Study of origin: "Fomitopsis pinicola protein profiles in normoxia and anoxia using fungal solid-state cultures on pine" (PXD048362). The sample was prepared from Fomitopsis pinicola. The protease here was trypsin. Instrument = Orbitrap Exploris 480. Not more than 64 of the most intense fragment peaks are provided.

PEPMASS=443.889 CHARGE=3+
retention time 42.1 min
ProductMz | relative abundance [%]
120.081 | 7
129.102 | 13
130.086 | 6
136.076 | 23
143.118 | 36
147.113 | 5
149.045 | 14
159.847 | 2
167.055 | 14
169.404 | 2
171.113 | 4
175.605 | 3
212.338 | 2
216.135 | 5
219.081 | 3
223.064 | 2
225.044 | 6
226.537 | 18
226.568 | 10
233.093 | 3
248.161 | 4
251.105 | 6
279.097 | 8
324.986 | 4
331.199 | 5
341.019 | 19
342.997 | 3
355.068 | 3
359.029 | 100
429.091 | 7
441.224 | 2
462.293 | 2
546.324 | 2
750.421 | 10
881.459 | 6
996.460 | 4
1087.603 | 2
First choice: GIYDMGFSKPSK
Confidence: confident
Other candidates: nothing close
Calculated monoisotopic mass: 1328.6435 Da; Explained intensity: 34%; Bond coverage: 6 of 11
Fragment ions: 120.08 is Imm-F | 129.10 is y1-H2O | 130.09 is y1-NH3 | 136.08 is Imm-Y | 143.12 is a2 | 147.11 is y1 | 171.11 is b2 | 216.14 is y2-H2O | 331.20 is y3 | 441.22 is y8^2 | 546.32 is y5 | 750.42 is y7 | 881.46 is y8